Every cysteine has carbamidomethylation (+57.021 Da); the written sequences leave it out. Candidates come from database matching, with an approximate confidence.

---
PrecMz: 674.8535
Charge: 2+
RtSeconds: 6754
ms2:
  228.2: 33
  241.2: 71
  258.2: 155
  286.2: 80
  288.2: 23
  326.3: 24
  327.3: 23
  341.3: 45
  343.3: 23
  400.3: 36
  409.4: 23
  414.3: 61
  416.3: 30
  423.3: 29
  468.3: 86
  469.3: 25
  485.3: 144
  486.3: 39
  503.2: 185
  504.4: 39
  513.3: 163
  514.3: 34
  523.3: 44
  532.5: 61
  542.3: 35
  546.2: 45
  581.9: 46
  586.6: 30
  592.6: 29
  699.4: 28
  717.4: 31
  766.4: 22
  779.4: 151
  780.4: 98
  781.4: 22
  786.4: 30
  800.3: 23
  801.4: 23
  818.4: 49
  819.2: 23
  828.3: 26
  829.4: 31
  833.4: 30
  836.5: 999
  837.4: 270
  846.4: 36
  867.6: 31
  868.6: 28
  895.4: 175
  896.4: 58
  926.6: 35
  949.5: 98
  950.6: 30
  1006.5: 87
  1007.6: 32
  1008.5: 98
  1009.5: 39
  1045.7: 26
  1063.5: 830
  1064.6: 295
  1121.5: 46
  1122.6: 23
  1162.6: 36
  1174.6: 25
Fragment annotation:
258.2	a2
286.2	b2
288.2	y2
343.3	b3
400.3	b4
416.3	y3
485.3	a5 or y4-H2O
503.2	y4
504.4	y4+i
513.3	b5
514.3	b5+i
542.3	a6
581.9	y11^2
699.4	b7-H2O
717.4	b7
779.4	y6
780.4	y6+i
828.3	b8-H2O
836.5	y7
837.4	y7+i
846.4	b8
949.5	y8
950.6	y8+i
1006.5	y9
1007.6	y9+i
1063.5	y10
1064.6	y10+i
1162.6	y11
1174.6	b11
Candidate: WVGGIGFESQIR (prob. 99%)
Mods: none | Formula: C62H93N17O17 | Bonds covered: 11 of 11 | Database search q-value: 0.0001 | Taxon: Bdellovibrio bacteriovorus | Stretches of unproven order: none

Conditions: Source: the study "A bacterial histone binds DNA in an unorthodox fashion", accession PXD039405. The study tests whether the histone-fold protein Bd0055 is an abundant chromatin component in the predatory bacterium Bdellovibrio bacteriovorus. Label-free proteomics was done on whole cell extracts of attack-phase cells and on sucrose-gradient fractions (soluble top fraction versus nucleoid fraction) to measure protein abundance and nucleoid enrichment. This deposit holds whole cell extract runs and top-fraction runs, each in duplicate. Sample conditions: organism: Bdellovibrio bacteriovorus; material: cells; extract: sucrose gradient top fraction (soluble cytosolic proteins); method: LTQ Orbitrap Velos, CID, 120 min stepped gradient. For digestion, trypsin was used. Fragmentation method: CID. Fragment masses are of low resolution, good to about 0.5 m/z.